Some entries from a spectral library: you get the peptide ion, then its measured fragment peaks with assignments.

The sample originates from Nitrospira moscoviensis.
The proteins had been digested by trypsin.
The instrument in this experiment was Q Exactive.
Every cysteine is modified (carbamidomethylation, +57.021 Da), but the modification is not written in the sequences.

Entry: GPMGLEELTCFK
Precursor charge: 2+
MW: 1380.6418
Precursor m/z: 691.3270
mz | INTENSITY | label
:--- | :--- | :---
104.0531 | 34 | imm M
106.0006 | 10 | 
120.0806 | 19 | imm F
127.0861 | 80 | a(2)
129.1027 | 21 | y(1)-H2O
143.1189 | 11 | 
147.1120 | 22 | y(1)
155.0806 | 100 | b(2)
173.1281 | 14 | 
175.1181 | 15 | 
185.1800 | 12 | 
209.0451 | 13 | 
215.1382 | 33 | internal LT
243.1310 | 14 | internal LE
276.1682 | 12 | y(2)-H2O
343.1393 | 18 | b(4)
428.2304 | 25 | 
454.2101 | 37 | y(3)
555.2596 | 24 | y(4)
797.3642 | 15 | y(6)
836.2627 | 16 | 
926.4139 | 24 | y(7)
927.4069 | 24 | 
1096.5126 | 26 | y(9)
1227.5504 | 15 | y(10)
How sure: 99%

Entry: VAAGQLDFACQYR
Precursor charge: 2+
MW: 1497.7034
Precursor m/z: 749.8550
mz | INTENSITY | label
:--- | :--- | :---
115.0865 | 14 | internal AA-CO
129.0652 | 23 | internal AG
129.1018 | 40 | 
130.0859 | 16 | 
131.1173 | 12 | 
143.0807 | 25 | internal AA
143.1173 | 47 | a(2)
146.0919 | 16 | 
157.0965 | 16 | 
171.1119 | 97 | b(2)
175.1187 | 40 | y(1)
186.0862 | 40 | internal GQ
197.1274 | 14 | 
212.1014 | 12 | 
242.1484 | 39 | b(3)
257.1230 | 61 | internal AGQ
299.1695 | 16 | b(4)
312.1648 | 16 | 
328.1613 | 15 | internal AAGQ
329.1910 | 17 | 
338.1807 | 17 | y(2)
466.2410 | 12 | y(3)
473.2430 | 19 | 
560.2762 | 35 | 
600.3812 | 13 | 
626.2688 | 35 | y(4)
673.3594 | 23 | 
697.3052 | 48 | y(5)
729.4271 | 20 | 
828.4982 | 17 | 
829.4995 | 30 | 
844.3726 | 97 | y(6)
845.3911 | 59 | 
846.4063 | 24 | 
928.5647 | 17 | 
957.4790 | 15 | 
959.3978 | 100 | y(7)
1072.4808 | 74 | y(8)
1257.5614 | 33 | y(10)
1328.6052 | 24 | y(11)
How sure: 99%

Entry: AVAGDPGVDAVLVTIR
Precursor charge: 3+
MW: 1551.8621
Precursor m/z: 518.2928
mz | INTENSITY | label
:--- | :--- | :---
120.0798 | 3 | 
129.1009 | 4 | 
133.0852 | 27 | 
143.1058 | 6 | 
143.1166 | 19 | a(2)
149.0434 | 8 | 
153.5921 | 3 | 
155.0807 | 4 | 
159.0907 | 3 | 
167.0547 | 30 | 
171.1113 | 8 | b(2)
175.1175 | 11 | y(1)
177.1105 | 6 | 
185.1629 | 3 | 
222.1346 | 3 | 
223.0630 | 4 | 
225.0413 | 6 | 
239.0933 | 13 | 
239.1483 | 3 | 
281.0494 | 8 | 
299.0601 | 100 | 
344.9742 | 22 | 
359.0264 | 12 | 
369.1763 | 10 | internal DPGV
389.2488 | 9 | y(3)
415.0347 | 15 | 
440.2050 | 4 | 
455.4216 | 3 | 
488.3174 | 14 | y(4)
489.3116 | 4 | 
501.2878 | 5 | 
568.2717 | 5 | b(7)
601.4003 | 20 | y(5)
700.4725 | 7 | y(6)
782.3610 | 3 | b(9)
853.4093 | 5 | b(10)
886.5376 | 8 | y(8)
887.5292 | 6 | 
1031.6953 | 3 | 
1500.4158 | 3 | 
How sure: 99%

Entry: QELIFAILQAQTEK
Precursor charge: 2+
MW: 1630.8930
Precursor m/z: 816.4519
mz | INTENSITY | label
:--- | :--- | :---
120.0803 | 48 | imm F
128.0696 | 13 | 
129.1012 | 24 | y(1)-H2O
130.0645 | 10 | 
130.0858 | 17 | y(1)-NH3
136.0747 | 21 | 
147.1118 | 24 | y(1)
157.1327 | 38 | internal AI-CO
175.1177 | 11 | 
183.1479 | 12 | 
185.1270 | 27 | internal AI
199.1792 | 12 | 
201.0865 | 12 | 
201.1238 | 15 | 
219.1116 | 18 | internal FA
261.1580 | 14 | internal IF
301.0281 | 10 | 
326.1711 | 18 | 
332.1961 | 22 | internal IFA
354.1649 | 68 | b(3)-NH3
361.1825 | 13 | 
377.2028 | 26 | y(3)
383.1877 | 10 | 
439.2524 | 61 | 
467.2473 | 100 | b(4)-NH3
469.2455 | 10 | 
487.2527 | 11 | y(4)-H2O
505.2614 | 13 | y(4)
556.2982 | 10 | 
576.2953 | 45 | y(5)
614.3184 | 60 | b(5)-NH3
646.3058 | 10 | 
685.3565 | 27 | b(6)-NH3
686.3507 | 18 | y(6)-H2O
687.3282 | 18 | y(6)-NH3
704.3552 | 33 | y(6)
793.3831 | 15 | 
930.5176 | 36 | y(8)
1001.5620 | 44 | y(9)
1148.6262 | 37 | y(10)
How sure: 99%